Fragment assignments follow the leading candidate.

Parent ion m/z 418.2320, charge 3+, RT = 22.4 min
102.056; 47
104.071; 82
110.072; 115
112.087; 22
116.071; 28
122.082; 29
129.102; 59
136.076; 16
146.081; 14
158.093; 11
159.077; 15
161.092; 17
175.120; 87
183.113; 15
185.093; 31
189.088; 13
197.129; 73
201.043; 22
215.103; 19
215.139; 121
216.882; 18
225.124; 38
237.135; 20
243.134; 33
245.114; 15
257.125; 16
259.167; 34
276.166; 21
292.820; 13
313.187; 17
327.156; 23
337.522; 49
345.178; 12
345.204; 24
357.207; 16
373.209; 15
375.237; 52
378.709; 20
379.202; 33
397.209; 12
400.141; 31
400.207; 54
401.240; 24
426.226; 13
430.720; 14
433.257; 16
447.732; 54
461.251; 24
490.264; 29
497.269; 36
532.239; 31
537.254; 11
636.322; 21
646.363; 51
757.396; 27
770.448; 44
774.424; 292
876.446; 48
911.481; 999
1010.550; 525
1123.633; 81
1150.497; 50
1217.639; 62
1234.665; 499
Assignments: 102.056: a(1)+, 110.072: immonium H, 112.087: immonium R-NH3, 158.093: y(1)-NH3+, 175.120: y(1)+, 215.103: int DV, 215.139: a(2)+, 225.124: b(2)-H2O+, 237.135: int VH, 243.134: b(2)+, 276.166: y(2)+, 337.522: y(8)+++, 373.209: b(6)-H2O++, 375.237: y(3)+, 378.709: y(6)-H2O++, 379.202: y(6)-NH3++, 430.720: b(7)-H2O++, 447.732: y(7)-NH3++, 461.251: b(4)-H2O+, 490.264: y(4)+, 497.269: y(8)-NH3++, 537.254: int HQRD, 646.363: y(5)+, 757.396: y(6)-NH3+, 774.424: y(6)+, 911.481: y(7)+, 1010.550: y(8)+, 1123.633: y(9)+
Call: ELVHQRDVTR (prob. 99%)
Modifications: none; Elemental formula: C52H89N19O17; Calculated mass: 1251.6684 Da; Precursor error: +4.6 ppm; Matched intensity: 65%; Cleavages seen: 9 of 9; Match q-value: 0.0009; Precursor neutral mass: 1251.674 Da; Order not shown by the fragments: none

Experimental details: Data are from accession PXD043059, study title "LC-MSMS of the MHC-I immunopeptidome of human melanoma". The biological material was derived from Homo sapiens. The sample: extract: MHC class I immunoprecipitated peptides. Enzyme field: none; sample not digested. Run on orbitrap.